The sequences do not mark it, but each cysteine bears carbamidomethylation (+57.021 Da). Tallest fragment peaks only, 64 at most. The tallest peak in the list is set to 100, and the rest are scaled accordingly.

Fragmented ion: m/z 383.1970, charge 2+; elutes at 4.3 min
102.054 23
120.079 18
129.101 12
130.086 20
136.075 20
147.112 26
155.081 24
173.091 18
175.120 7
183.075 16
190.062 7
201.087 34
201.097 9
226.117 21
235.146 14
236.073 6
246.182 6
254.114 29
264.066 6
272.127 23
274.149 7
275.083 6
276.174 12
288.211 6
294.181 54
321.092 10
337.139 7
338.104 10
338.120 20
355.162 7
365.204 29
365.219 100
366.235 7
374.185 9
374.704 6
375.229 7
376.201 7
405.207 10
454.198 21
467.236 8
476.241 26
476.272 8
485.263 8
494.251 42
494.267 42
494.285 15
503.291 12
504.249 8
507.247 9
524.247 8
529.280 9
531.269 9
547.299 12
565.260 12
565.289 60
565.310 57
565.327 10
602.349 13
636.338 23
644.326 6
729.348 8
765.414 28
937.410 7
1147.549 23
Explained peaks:
* 147.112 = y1
* 294.181 = y2
* 365.219 = y3
* 494.267 = y4
* 565.289 = y5
* 636.338 = y6
* 201.087 = b2
* 272.127 = b3
* 129.101 = y1-H2O
* 130.086 = y1-NH3
* 476.241 = y4-H2O
* 274.149 = y5-H2O 2+
* 183.075 = b2-H2O
* 254.114 = b3-H2O
* 454.198 = b5-H2O
* 102.054 = a1
* 173.091 = a2
* 374.185 = precursor-H2O 2+
* 120.079 = imm(F)
Likeliest peptide: EAAEAFK, 99%
Mass error: +11.7 ppm; Explained intensity: 49%; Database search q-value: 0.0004; Taxon: Strongyloides stercoralis; Residues whose order the peaks leave open: none

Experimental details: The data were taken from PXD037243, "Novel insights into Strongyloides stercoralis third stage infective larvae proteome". Sample from Strongyloides stercoralis. 10,000 iL3 lysed in RapiGest/TEAB with sonication; reduced (TCEP), alkylated (iodoacetamide), trypsin-digested, C18 cleanup. Micro-LC (Halo C18) and nano-LC (PepMap C18) with TripleTOF 5600+ DDA; searched with ProteinPilot/Mascot against S. stercoralis UniProt. The proteins had been digested by trypsin. Instrument | TripleTOF 5600.